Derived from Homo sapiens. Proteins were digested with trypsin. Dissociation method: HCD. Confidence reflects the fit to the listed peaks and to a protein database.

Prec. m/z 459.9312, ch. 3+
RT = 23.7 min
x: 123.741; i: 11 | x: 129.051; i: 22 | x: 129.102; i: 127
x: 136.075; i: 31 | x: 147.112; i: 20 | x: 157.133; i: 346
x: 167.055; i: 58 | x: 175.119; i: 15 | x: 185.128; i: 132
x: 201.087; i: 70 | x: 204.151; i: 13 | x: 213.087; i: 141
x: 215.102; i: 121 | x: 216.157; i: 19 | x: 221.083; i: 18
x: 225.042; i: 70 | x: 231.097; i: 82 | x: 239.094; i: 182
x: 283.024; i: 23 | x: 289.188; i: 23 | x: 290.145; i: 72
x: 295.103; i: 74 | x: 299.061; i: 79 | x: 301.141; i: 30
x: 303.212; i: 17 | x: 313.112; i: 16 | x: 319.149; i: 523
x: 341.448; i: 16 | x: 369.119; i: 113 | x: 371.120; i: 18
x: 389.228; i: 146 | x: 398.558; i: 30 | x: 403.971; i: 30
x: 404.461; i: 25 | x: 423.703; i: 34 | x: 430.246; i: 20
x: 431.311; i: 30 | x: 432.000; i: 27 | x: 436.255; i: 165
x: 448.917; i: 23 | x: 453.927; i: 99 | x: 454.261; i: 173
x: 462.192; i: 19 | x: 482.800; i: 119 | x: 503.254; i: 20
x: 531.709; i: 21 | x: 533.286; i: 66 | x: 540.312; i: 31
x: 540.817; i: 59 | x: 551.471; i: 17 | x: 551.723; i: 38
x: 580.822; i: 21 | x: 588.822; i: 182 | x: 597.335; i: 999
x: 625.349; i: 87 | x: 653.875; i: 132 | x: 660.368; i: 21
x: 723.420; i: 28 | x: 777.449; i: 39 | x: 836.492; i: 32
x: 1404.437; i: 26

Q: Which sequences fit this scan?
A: {"ALNDKLYEKRK": 0.99}

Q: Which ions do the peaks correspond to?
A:
mz,ion
147.11,y1+
303.21,y2+
431.31,y3+
216.16,y3++
723.42,y5+
836.49,y6+
482.80,y7++
540.31,y8++
597.34,y9++
398.56,y9+++
653.88,y10++
436.26,y10+++
185.13,b2+
129.10,y1-H2O+
588.82,y9-NH3++
157.13,a2+
453.93,prec-H2O+++
454.26,prec-NH3+++
136.08,imm(Y)